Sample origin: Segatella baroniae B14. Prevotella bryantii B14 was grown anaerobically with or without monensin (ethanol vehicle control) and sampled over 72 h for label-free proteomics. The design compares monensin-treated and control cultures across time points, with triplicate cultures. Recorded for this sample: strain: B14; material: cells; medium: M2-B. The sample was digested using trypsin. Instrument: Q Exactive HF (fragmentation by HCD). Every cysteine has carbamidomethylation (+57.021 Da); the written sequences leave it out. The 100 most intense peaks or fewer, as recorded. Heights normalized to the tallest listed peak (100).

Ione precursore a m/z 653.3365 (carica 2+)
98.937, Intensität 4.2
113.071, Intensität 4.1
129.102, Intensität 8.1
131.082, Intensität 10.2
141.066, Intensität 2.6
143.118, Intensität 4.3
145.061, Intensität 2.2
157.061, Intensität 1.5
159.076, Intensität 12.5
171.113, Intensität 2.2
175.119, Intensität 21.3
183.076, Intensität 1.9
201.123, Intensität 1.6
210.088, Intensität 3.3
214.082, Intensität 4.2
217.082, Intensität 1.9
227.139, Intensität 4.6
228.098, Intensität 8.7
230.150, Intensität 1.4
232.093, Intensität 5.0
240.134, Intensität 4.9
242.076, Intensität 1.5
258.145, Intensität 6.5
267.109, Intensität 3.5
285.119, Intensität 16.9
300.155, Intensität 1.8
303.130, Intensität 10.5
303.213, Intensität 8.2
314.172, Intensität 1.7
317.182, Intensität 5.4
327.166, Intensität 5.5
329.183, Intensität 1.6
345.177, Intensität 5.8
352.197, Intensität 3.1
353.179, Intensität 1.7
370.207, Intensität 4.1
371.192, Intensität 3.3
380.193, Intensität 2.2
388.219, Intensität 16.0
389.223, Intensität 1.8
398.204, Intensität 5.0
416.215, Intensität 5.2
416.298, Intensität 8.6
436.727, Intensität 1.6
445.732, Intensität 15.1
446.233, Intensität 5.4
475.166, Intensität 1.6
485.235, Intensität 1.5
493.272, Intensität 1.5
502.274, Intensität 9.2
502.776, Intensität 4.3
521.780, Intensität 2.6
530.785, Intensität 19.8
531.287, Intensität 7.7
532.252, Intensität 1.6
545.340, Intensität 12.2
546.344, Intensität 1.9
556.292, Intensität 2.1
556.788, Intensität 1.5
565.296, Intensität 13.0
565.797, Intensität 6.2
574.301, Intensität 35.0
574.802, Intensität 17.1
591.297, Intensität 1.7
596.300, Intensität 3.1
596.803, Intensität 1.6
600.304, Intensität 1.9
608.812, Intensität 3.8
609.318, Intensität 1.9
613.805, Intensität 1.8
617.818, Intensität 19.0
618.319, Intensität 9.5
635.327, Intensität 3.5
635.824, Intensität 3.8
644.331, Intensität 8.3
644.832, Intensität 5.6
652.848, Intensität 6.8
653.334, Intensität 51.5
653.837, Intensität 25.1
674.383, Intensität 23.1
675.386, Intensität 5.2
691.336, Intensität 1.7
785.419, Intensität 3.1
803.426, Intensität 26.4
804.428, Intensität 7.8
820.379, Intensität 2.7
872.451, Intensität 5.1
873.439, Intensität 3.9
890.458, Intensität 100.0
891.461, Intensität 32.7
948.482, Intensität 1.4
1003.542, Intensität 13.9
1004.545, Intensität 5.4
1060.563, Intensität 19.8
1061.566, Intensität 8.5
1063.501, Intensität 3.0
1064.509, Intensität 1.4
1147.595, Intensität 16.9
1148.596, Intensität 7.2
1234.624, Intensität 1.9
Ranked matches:
1. ASSGLSEEEIKR | very high
Molecular formula: C53H92N16O22 | Calculated monoisotopic mass: 1304.6572 Da | Error: +0.9 ppm | Intensity explained: 87% | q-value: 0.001 | Organism: Segatella baroniae | Measured neutral mass: 1304.658 Da | Specificity: one end was not made by the enzyme
Peak labels:
  131.08 a2
  141.07 b2-H2O
  143.12 internal-GL-CO
  145.06 internal-SG
  159.08 b2
  171.11 internal-GL
  175.12 y1
  201.12 internal-LS
  214.08 internal-SSG-H2O
  217.08 internal-SE
  228.10 b3-H2O
  232.09 internal-SSG
  240.13 internal-SGL-H2O
  258.15 internal-SGL
  285.12 b4-H2O
  303.13 b4
  303.21 y2
  345.18 internal-SSGL
  388.22 a5
  389.22 a5 iso1
  398.20 b5-H2O
  416.22 b5
  416.30 y3
  436.73 y7-H2O^2+
  445.73 y7^2+
  446.23 y7^2+ iso1
  475.17 internal-SEEE
  485.24 b6-H2O
  493.27 y8-H2O^2+
  502.27 y8^2+
  502.78 y8^2+ iso1
  521.78 y9-H2O^2+
  530.79 y9^2+
  531.29 y9^2+ iso1
  545.34 y4
  546.34 y4 iso1
  565.30 y10-H2O^2+
  565.80 y10-H2O^2+ iso1
  574.30 y10^2+
  574.80 y10^2+ iso1
  608.81 y11-H2O^2+
  609.32 y11-H2O^2+ iso1
  617.82 y11^2+
  618.32 y11^2+ iso1
  644.33 p-H2O^2+
  644.83 p-H2O^2+ iso1
  653.33 p^2+
  653.84 p^2+ iso1
  674.38 y5
  675.39 y5 iso1
  785.42 y6-H2O
  803.43 y6
  804.43 y6 iso1
  872.45 y7-H2O
  873.44 y7-NH3
  890.46 y7
  891.46 y7 iso1
  1003.54 y8
  1004.55 y8 iso1
  1060.56 y9
  1061.57 y9 iso1
  1147.60 y10
  1148.60 y10 iso1
  1234.62 y11